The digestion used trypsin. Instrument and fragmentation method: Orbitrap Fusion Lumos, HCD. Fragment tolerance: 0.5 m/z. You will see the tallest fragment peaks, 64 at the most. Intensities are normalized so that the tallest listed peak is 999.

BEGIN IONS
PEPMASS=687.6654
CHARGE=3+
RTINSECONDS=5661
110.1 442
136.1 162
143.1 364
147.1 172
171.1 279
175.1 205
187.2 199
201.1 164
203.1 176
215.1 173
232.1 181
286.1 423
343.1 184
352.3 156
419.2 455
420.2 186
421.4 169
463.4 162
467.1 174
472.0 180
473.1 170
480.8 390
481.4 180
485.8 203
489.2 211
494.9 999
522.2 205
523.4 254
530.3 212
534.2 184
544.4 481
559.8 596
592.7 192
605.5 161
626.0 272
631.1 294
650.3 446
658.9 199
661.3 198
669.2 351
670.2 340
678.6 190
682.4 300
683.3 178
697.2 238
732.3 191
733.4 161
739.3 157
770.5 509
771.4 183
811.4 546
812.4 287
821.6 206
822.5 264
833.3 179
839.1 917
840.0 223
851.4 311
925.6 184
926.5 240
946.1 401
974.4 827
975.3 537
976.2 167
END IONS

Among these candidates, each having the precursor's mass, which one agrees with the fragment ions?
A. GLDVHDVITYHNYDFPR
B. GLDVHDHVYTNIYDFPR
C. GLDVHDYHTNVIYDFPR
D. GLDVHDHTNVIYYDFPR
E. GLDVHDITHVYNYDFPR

(E)
Matched fragment ions of the b and y series: 14 for A, 13 for B, 14 for C, 14 for D and 19 for E.

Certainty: confident
Labelled peaks: 110.1 [immonium H], 136.1 [immonium Y], 143.1 [a2], 171.1 [b2], 175.1 [y1], 286.1 [b3], 419.2 [y3], 485.8 [b9-H2O^2], 494.9 [b9^2], 522.2 [b5], 534.2 [y4], 544.4 [b10^2], 559.8 [y13^3], 626.0 [b11^2], 697.2 [y5], 732.3 [b7-H2O], 770.5 [y12^2], 811.4 [y6], 812.4 [y6 isotope], 833.3 [b8-H2O], 839.1 [y13^2], 851.4 [b8], 946.1 [y15^2], 974.4 [y7], 975.3 [y7 isotope]